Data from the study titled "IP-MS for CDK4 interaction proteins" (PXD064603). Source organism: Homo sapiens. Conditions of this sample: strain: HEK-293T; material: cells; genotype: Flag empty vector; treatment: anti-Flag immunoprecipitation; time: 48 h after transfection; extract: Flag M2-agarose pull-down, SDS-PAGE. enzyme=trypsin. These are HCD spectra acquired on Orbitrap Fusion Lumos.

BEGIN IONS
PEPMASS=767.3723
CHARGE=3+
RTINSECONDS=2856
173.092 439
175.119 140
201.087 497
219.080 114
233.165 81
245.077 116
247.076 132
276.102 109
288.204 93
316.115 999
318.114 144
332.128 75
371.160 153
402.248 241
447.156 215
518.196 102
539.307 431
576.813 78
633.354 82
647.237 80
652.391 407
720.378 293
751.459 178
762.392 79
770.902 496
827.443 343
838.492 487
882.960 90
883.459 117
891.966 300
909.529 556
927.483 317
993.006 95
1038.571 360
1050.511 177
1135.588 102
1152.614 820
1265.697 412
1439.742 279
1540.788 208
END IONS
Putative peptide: AEDMAELTC[Propionamide]LNEASVLHNLR
Estimated confidence: highly likely, 90%
Chemical formula: C95H158N28O34S2
Error: +0.6 ppm
Matched intensity: 98%
Backbone bonds with an ion: 18 of 19
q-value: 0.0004
Observed mass: 2299.095 Da
Stretches of unproven order: A1-E2
What each peak is:
175.119,y1 +R
288.204,y2 +L
402.248,y3 +N
539.307,y4 +H
652.391,y5 +L
751.459,y6 +V
838.492,y7 +S
909.529,y8 +A
1038.571,y9 +E
1152.614,y10 +N
576.813,y10++
1265.697,y11 +L
633.354,y11++
1439.742,y12 +C[Propionamide]
720.378,y12++
1540.788,y13 +T
770.902,y13++
827.443,y14++ +L
891.966,y15++ +E
927.483,y16++ +A
993.006,y17++ +M
1050.511,y18++ +D
201.087,b2 +AE
316.115,b3 +D
447.156,b4 +M
518.196,b5 +A
647.237,b6 +E
1135.588,y10-NH3
762.392,y13-NH3++
882.960,y15-H2O++
883.459,y15-NH3++
173.092,a2
219.080,internal-DM-CO
245.077,internal-ED
247.076,internal-DM
276.102,internal-TC[Propionamide]
318.114,internal-DMA
332.128,internal-MAE